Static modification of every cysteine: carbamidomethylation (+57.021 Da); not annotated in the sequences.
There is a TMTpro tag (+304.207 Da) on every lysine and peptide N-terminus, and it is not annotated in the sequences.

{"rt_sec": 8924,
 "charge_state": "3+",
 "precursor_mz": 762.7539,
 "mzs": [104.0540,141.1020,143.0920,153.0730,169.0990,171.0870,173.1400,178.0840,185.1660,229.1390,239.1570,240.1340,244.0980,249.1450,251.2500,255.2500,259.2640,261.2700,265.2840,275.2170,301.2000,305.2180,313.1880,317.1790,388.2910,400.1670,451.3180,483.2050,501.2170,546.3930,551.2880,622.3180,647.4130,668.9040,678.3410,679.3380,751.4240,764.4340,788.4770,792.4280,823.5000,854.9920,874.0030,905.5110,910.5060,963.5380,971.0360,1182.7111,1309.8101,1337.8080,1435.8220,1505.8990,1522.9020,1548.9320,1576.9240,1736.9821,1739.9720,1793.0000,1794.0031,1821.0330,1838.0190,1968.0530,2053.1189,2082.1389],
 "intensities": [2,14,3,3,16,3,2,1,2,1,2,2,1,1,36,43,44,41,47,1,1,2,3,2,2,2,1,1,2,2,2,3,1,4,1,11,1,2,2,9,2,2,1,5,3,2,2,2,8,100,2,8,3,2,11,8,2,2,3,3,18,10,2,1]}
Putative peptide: DMAGLLKPAACTMLVS [99%]
Formula: C87[13C]14H174N20[15N]4O28S3; Theoretical neutral mass: 2285.2443 Da; Mass error: -1.9 ppm; Matched intensity: 38%; Bonds covered: 11 of 15; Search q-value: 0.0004; Source protein: Pyruvate carboxylase (Pc, A0A8C2LM04); Protein positions: 743-758; Taxon: Cricetulus griseus; Specificity: one end was not made by the enzyme; Order taken from the database: D1-M2, P8-A9, M13-L14, V15-S16
Ions assigned: 551.2880 [b2], 622.3180 [b3], 679.3380 [b4], 792.4280 [b5], 905.5110 [b6], 1337.8080 [b7], 1505.8990 [b9], 1576.9240 [b10], 1736.9821 [b11], 1838.0190 [b12], 2082.1389 [b14], 910.5060 [b12-H2O^2+], 764.4340 [a5], 1309.8101 [a7], 1548.9320 [a10], 240.1340 [internal-PAA], 400.1670 [internal-PAAC], 104.0540 [immonium M]

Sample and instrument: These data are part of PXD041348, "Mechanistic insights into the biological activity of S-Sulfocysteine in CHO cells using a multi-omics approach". In terms of species, the sample is from Cricetulus griseus. Conditions of this sample: run type: fraction series; strain: CHO-K1 GS; material: cells; extract: tryptic peptides, high pH reversed-phase fraction; fraction: fraction 4. The enzyme used for digestion was trypsin. Measurements were performed with timsTOF Pro as the instrument.